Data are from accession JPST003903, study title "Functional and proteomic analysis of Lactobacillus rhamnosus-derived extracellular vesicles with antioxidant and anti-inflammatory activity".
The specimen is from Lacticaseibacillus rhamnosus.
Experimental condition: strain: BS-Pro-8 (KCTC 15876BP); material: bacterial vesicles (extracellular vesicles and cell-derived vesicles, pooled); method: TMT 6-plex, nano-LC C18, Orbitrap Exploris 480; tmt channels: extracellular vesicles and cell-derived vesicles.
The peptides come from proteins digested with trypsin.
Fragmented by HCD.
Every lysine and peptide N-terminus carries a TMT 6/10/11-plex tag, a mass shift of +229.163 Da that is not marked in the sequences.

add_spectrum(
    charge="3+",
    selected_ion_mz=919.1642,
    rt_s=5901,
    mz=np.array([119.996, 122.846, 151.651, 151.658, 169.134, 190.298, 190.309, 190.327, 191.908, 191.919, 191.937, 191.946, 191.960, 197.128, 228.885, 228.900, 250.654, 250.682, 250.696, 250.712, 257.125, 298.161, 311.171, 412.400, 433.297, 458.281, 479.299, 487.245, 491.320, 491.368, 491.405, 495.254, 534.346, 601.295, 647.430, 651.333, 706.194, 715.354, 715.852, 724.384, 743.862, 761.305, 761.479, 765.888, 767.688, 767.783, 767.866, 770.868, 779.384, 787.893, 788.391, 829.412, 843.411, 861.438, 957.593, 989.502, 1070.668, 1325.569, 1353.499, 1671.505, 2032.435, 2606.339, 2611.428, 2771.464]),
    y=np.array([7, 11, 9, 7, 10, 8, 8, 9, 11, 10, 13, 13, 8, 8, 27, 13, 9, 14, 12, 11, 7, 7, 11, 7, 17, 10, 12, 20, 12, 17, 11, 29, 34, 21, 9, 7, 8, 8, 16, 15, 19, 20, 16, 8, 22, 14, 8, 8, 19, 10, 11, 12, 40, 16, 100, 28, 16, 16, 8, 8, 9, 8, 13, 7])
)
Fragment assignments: 169.134 int(PV-CO) | 197.128 int(PV) | 257.125 int(GAQ) | 311.171 int(PVN) | 433.297 y2 | 458.281 b2 | 479.299 y7(2+) | 495.254 b6(2+) | 534.346 y3 | 601.295 b8(2+) | 647.430 y4 | 715.354 b10(2+) | 724.384 b4 | 743.862 b11(2+) | 761.479 y5 | 770.868 b12-NH3(2+) | 779.384 b12(2+) | 843.411 b13(2+) | 861.438 b5 | 957.593 y7 | 989.502 b6 | 1070.668 y8
Possible peptides:
  IDHEHQPDVEGAQLPVNITGK: very strong, 99%
Modifications: only the fixed ones
Formula: C115[13C]8H197N31[15N]2O38
Calculated mass: 2754.4706 Da
Mass error: +0.0 ppm
Backbone bonds with an ion: 14 of 20
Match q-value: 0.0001
Order taken from the database: I1-D2, H3-E4, P7-D8, V9-E10, P15-V16, G20-K21